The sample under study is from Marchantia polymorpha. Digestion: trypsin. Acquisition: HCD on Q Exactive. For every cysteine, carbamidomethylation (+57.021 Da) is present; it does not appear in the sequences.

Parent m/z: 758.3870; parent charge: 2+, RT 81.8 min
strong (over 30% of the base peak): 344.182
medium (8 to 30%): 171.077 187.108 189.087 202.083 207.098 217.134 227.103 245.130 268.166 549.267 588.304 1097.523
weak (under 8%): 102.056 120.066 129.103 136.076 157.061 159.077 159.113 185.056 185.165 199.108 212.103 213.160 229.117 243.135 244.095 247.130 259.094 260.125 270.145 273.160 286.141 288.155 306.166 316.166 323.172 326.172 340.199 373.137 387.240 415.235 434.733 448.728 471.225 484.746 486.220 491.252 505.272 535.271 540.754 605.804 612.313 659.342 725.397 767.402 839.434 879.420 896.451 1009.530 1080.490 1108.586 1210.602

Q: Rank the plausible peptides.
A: SNPNKALNEEIVST [0.99]

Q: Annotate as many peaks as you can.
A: y1+ (120.066), y2+ (207.098), y3+ (306.166), b2+ (202.083), b6+ (612.313), b7+ (725.397), b8+ (839.434), b9++ (484.746), b10+ (1097.523), b10++ (549.267), b11+ (1210.602), b11++ (605.804), y1-H2O+ (102.056), y2-H2O+ (189.087), y3-H2O+ (288.155), b2-NH3+ (185.056), b10-NH3+ (1080.490), b10-NH3++ (540.754), PNK internal (340.199), NEE internal (373.137), LNEE internal (486.220)